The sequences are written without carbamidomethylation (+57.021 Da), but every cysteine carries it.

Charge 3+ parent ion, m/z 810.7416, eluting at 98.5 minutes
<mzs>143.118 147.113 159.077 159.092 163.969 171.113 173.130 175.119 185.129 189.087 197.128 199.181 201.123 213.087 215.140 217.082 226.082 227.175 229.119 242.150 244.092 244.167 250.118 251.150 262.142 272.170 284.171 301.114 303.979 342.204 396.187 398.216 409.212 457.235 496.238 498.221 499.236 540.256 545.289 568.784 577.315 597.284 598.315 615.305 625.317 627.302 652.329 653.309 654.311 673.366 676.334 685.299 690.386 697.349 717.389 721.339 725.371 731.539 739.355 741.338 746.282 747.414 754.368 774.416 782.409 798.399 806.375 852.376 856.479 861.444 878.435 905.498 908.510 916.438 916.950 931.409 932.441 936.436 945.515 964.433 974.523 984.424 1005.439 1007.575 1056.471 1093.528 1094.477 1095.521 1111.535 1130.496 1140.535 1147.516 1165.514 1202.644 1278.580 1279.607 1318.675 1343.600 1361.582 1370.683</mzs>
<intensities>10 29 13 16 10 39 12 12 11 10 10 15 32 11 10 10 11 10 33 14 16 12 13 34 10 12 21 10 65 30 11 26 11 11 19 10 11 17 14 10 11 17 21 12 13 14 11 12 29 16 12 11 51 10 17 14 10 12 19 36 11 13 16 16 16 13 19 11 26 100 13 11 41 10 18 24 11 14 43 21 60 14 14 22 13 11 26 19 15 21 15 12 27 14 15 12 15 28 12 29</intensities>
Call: LGAGDAIAEESVDDIISTEFIHK (prob. 99%)
Elemental formula: C106H168N26O39
Mass error: +2.8 ppm
Bond coverage: 12 of 22
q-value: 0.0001
From protein: Mitoguardin 1 (MIGA1, F1MNB3)
Protein positions: 314-336
Labelled peaks: 143.118 a2; 147.113 y1; 171.113 b2; 242.150 b3; 244.092 internal AGD; 284.171 y2; 301.114 internal GAGD; 342.204 internal DII; 396.187 b5-H2O; 398.216 internal FIH; 598.315 b7; 673.366 y5; 774.416 y6; 798.399 b9; 861.444 y7; 916.950 y16++; 974.523 y8; 1095.521 b12-H2O; 1202.644 y10; 1343.600 b14

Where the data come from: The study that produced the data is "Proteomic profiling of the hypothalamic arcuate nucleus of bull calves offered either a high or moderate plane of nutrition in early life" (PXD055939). Species of origin: Bos taurus. Recorded for this sample: material: hypothalamic arcuate nucleus. Peptides were generated by digestion with trypsin. Data were collected with HCD fragmentation on Q Exactive HF.